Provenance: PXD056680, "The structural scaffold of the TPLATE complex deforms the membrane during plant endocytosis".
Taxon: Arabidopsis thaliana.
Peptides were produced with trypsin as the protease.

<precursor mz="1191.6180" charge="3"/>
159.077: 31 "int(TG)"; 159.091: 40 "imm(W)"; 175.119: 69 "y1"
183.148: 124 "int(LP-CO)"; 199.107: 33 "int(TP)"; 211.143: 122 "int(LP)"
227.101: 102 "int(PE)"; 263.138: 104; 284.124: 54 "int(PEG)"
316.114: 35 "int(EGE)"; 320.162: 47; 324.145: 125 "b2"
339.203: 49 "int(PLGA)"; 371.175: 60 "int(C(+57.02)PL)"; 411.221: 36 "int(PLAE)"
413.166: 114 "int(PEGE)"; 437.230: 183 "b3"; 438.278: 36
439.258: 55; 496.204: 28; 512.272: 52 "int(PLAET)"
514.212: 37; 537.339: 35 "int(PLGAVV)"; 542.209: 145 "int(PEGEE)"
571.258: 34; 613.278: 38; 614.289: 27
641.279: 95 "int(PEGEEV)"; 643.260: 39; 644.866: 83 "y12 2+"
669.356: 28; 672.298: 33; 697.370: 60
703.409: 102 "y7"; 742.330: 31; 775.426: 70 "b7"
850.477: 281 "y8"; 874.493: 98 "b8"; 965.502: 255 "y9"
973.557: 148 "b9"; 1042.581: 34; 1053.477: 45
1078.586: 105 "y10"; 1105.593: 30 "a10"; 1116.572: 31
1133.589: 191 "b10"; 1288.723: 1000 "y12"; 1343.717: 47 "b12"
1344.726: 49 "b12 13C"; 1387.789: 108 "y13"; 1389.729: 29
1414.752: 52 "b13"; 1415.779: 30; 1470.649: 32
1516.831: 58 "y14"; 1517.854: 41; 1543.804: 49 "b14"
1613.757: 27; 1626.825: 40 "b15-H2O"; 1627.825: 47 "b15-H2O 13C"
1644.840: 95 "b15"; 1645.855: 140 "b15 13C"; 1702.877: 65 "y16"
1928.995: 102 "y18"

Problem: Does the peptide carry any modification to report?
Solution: Yes; carbamidomethylation on C10.

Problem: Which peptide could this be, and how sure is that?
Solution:
1. WHLPLGAVVC(+57.02)PLAETPEGEEVPLIDFGSTGIIR | 99%

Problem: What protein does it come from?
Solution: Protein transport protein SEC24 A (SEC24A, Q9SFU0), residues 338 to 370 (other genes whose proteins hold it: 1).

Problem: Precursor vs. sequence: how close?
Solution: theoretical_mz=1191.6201; error=-1.8 ppm.

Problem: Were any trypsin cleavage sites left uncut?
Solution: The peptide contains none.

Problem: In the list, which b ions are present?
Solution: b2, b3, b7, b8, b9, b10, b12, b13, b14 and b15.